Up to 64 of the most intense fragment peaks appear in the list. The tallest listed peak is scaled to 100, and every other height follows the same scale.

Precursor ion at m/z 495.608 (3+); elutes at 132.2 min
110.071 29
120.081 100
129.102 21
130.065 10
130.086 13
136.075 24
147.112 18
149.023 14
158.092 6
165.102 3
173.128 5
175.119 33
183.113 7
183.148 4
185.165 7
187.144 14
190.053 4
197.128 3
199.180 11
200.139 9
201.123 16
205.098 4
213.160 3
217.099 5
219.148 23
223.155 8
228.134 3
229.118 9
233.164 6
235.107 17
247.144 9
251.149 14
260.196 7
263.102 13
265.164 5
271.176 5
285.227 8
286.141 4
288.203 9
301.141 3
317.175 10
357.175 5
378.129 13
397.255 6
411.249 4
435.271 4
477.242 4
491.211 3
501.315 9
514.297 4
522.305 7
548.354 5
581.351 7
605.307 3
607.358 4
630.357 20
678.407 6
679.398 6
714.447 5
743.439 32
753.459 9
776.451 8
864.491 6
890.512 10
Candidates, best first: {"IDFDLQGSVLHLK": "secure, 99%"}
Molecular formula: C68H109N17O20
Theoretical neutral mass: 1483.8035 Da
Protein match: Protein pelota homolog (A0A5K4FDV2)
Location: 72-84
Protein's organism: Schistosoma mansoni
Order not fixed by the main ion series: I1-D2, F3-D4, L5-Q6, G7-L10
What each peak is:
* 147.112 = y1
* 260.196 = y2
* 397.255 = y3
* 753.459 = y7
* 229.118 = b2
* 491.211 = b4
* 129.102 = y1-H2O
* 130.086 = y1-NH3
* 864.491 = y8-NH3
* 201.123 = a2
* 357.175 = int DLQ
* 378.129 = int DFD
* 110.071 = immonium H
* 120.081 = immonium F
Further peaks fit a co-eluting peptide: VFLENVIR/2 at m/z 495.29, with y1 175.119, b2 247.144, y2 288.203, y4 501.315, y5 630.357, y6 743.439, y7 890.512

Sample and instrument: The sample material stems from Schistosoma mansoni. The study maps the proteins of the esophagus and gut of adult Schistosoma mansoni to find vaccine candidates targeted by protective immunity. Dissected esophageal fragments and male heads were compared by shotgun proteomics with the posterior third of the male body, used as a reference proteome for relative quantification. Recorded for this sample: material: male head; time: adult, 45 days after mouse infection; sex: male. Cleavage enzyme: trypsin.